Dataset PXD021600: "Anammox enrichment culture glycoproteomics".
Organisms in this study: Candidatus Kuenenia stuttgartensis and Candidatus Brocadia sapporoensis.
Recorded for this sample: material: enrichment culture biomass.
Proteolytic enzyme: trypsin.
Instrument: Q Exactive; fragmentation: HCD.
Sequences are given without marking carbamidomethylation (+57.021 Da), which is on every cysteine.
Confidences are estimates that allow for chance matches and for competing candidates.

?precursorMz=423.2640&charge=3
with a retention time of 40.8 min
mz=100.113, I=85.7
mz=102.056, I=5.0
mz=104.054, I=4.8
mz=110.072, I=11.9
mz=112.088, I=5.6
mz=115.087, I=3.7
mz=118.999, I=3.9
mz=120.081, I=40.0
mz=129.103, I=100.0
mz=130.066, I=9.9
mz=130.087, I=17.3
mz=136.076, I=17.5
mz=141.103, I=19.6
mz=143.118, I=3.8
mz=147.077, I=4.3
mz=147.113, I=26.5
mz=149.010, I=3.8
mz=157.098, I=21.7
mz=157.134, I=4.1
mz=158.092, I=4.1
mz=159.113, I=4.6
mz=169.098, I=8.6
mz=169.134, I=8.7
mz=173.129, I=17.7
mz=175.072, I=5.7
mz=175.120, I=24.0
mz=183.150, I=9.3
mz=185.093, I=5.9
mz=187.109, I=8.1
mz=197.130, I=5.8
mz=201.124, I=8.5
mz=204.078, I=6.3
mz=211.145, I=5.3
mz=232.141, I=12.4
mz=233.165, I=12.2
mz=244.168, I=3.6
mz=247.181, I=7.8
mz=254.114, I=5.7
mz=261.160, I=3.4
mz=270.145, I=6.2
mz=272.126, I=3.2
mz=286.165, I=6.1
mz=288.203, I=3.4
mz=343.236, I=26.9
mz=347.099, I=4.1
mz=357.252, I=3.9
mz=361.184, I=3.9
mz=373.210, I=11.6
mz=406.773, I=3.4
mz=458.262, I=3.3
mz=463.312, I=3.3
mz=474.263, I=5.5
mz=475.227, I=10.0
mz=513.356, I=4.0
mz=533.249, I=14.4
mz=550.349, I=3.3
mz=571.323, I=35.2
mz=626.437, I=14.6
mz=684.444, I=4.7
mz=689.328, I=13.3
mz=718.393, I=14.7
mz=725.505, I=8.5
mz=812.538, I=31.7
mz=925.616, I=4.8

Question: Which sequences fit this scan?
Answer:
1. APSSISVIRPLK (99%)

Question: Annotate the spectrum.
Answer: imm(R-NH3) (112.088), y1-H2O (129.103), y1-NH3 (130.087), a2 (141.103), y1 (147.113), b2 (169.098), y3 (357.252), y7 2+ (406.773), y8 2+ (463.312), y4 (513.356), y10 2+ (550.349), y5 (626.437), y6 (725.505), y7 (812.538), y8 (925.616)

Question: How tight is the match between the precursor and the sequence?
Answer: Since the calculated m/z is 423.2626, the error works out to +3.3 ppm.

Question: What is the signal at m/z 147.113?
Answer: What appears at m/z 147.113 is y1, namely the last residue (K), charge 1+.